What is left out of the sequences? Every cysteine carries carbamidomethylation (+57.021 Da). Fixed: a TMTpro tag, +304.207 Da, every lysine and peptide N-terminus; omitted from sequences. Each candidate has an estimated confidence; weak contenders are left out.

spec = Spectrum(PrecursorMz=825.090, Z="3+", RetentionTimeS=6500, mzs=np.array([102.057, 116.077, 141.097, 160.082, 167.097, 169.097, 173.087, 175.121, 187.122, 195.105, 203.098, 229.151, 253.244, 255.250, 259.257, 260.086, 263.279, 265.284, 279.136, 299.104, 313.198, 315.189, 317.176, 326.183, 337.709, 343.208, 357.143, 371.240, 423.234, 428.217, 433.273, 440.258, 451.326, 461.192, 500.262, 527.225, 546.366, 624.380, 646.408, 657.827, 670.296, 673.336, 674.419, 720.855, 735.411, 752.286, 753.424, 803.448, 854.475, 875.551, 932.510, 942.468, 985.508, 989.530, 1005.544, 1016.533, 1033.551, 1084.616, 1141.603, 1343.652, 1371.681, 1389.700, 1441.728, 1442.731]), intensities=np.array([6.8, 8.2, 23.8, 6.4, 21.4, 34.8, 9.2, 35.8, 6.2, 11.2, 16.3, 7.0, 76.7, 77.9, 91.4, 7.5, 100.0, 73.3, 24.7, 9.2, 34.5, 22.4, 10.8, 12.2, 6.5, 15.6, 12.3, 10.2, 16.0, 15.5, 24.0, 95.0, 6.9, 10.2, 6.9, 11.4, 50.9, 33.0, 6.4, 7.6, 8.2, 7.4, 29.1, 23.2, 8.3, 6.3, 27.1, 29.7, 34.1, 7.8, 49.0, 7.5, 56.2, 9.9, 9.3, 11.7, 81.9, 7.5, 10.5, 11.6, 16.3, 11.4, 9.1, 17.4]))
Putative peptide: QLQEETPSDGVMTEALPPAR [very strong]
Calculated mass: 2472.2491 Da
Backbone bonds with an ion: 16 of 19
Order taken from the database: S8-D9, A15-L16, P18-A19
Explained peaks:
- y(4), 440.258
- b(6), 1033.551
- y(9), 985.508
- b(2), 546.366
- b(5), 932.510
- y(1), 175.121
- PA internal, 169.097
- y(8), 854.475
- y(6), 624.380
- b(4), 803.448
- b(3), 674.419
- y(7), 753.424
- b(1), 433.273
- y(14)^2, 720.855
- b(10)-H2O, 1371.681
- y(4)-NH3, 423.234
- y(3), 343.208
- PSDG internal, 357.143
- y(3)-NH3, 326.183
- b(6)-NH3, 1016.533
- y(13), 1343.652
- b(10), 1389.700
- y(11), 1141.603
- y(7)-H2O, 735.411
- SDG internal, 260.086
- a(3), 646.408

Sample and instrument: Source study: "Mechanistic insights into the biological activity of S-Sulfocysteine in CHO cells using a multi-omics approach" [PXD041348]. Biological source: Cricetulus griseus. Conditions of this sample: run type: fraction series; strain: CHO-K1 GS; material: cells; extract: tryptic peptides, high pH reversed-phase fraction; fraction: fraction 1. Protease: trypsin. MS/MS acquired on timsTOF Pro.